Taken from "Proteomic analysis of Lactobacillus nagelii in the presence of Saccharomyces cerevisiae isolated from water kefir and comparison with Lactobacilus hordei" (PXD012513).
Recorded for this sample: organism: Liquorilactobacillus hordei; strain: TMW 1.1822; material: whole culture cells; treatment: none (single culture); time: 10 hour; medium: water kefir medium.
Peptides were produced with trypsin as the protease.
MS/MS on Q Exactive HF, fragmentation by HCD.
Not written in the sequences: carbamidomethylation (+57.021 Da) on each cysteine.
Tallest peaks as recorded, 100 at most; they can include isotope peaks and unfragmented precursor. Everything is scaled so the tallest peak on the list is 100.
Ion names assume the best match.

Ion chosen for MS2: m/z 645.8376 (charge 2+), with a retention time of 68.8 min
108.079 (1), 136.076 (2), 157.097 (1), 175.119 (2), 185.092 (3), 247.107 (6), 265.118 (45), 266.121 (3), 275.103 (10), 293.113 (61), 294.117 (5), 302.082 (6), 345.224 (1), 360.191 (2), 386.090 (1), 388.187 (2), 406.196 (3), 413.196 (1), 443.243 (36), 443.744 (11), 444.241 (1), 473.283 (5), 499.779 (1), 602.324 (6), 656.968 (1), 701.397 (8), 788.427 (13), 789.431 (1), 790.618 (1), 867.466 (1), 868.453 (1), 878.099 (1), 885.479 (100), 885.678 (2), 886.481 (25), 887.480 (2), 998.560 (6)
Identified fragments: 175.119 [y1 +R], 345.224 [y3 +GL], 473.283 [y4 +Q], 602.324 [y5 +E], 701.397 [y6 +V], 788.427 [y7 +S], 885.479 [y8 +P], 443.243 [y8^2+], 998.560 [y9 +I], 499.779 [y9^2+], 293.113 [b2 +EY], 406.196 [b3 +I], 867.466 [y8-H2O], 868.453 [y8-NH3], 275.103 [b2-H2O], 388.187 [b3-H2O], 265.118 [a2], 157.097 [int. PS-CO], 185.092 [int. PS], 136.076 [immonium Y], 266.121 [a2 13C], 294.117 [b2 13C], 443.744 [y8^2+ 13C], 444.241 [y8^2+ 13C2], 789.431 [y7 13C], 886.481 [y8 13C], 887.480 [y8 13C2]
Sequence: EYIPSVEQGLR [0.99]
PTMs: none
Precursor mass error: -0.7 ppm
Backbone bonds with an ion: 8 of 10
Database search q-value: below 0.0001
From protein: Elongation factor G (fusA, A0A3Q8C8L0)
Taxon: Liquorilactobacillus hordei
Order taken from the database: E1-Y2, G9-L10